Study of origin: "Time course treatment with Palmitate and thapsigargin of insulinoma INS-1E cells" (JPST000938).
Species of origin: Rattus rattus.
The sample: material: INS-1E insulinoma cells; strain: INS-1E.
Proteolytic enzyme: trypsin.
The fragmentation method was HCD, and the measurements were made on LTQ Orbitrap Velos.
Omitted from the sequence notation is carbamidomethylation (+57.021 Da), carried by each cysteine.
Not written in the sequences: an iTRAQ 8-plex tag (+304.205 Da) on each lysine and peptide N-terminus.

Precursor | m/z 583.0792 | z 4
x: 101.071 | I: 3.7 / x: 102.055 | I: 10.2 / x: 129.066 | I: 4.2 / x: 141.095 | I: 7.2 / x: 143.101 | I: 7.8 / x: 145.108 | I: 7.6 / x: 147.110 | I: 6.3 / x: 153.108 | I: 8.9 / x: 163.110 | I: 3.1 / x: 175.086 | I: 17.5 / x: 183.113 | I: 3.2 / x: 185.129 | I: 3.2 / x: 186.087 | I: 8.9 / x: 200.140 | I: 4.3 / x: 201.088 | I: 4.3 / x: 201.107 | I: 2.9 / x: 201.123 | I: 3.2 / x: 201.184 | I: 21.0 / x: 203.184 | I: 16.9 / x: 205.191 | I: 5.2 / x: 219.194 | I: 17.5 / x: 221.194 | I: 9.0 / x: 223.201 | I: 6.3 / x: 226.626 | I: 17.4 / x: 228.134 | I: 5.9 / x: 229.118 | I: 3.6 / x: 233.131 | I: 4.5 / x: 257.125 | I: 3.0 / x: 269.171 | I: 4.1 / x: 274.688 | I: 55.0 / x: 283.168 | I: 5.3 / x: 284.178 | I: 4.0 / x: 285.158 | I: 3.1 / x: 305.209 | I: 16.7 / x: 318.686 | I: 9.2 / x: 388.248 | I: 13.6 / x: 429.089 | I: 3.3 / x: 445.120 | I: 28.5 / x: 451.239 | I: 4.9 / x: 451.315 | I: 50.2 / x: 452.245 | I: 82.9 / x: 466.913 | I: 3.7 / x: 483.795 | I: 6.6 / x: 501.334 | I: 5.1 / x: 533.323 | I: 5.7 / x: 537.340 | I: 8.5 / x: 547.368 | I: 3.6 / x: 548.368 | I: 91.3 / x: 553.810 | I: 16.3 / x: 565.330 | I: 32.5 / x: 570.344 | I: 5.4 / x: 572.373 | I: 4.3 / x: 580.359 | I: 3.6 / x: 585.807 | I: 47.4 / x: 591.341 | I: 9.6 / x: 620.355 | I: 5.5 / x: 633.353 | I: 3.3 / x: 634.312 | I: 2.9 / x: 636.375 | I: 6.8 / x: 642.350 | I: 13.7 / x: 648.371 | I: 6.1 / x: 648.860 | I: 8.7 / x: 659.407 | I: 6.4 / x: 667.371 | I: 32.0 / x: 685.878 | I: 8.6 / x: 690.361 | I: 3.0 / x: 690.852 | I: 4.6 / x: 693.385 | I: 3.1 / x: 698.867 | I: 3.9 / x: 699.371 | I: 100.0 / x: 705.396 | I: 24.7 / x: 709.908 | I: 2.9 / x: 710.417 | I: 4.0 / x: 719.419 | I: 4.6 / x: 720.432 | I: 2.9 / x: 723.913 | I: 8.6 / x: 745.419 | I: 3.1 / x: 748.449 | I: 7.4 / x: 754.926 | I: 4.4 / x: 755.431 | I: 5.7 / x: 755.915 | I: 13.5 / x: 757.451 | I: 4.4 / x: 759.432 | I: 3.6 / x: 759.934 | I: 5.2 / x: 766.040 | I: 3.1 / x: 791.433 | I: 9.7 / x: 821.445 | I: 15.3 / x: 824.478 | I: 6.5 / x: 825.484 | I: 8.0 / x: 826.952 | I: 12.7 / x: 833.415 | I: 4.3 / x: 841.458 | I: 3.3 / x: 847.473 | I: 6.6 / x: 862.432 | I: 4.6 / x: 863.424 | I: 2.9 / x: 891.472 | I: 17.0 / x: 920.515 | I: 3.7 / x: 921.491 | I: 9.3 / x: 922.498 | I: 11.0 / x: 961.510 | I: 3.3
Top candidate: unidentified
Neutral mass: 2328.288 Da